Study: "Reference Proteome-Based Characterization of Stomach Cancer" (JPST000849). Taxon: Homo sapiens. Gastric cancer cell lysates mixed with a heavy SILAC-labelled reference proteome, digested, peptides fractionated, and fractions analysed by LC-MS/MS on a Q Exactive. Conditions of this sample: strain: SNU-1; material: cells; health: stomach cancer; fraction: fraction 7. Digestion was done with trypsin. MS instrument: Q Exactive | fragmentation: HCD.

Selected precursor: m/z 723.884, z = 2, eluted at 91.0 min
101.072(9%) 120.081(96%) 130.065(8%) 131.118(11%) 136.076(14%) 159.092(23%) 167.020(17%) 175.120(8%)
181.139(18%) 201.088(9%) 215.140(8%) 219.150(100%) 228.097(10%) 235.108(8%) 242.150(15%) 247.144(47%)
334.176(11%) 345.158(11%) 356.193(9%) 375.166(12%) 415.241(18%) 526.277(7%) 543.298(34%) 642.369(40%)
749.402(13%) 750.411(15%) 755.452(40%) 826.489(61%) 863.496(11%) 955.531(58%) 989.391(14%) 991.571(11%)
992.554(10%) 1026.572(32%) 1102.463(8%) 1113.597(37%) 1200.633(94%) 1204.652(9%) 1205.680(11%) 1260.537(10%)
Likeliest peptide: VFSSAEALVQSFR(+6.02) (90%)
PTMs: a heavy SILAC label on R13; Theoretical neutral mass: 1445.7610 Da; Share of listed intensity explained: 74%; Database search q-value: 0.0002; From protein: Ubiquitin-protein ligase E3A (UBE3A, Q05086); Organism: Homo sapiens; Precursor neutral mass: 1445.753 Da
Labelled peaks: y1 at 181.139; y3 at 415.241; y4 at 543.298; y5 at 642.369; y6 at 755.452; y7 at 826.489; y8 at 955.531; y9 at 1026.572; y10 at 1113.597; y11 at 1200.633; b2 at 247.144; b3 at 334.176; y4-NH3 at 526.277; a2 at 219.150; int. AE at 201.088; int. FS at 235.108; imm. Q at 101.072; imm. F at 120.081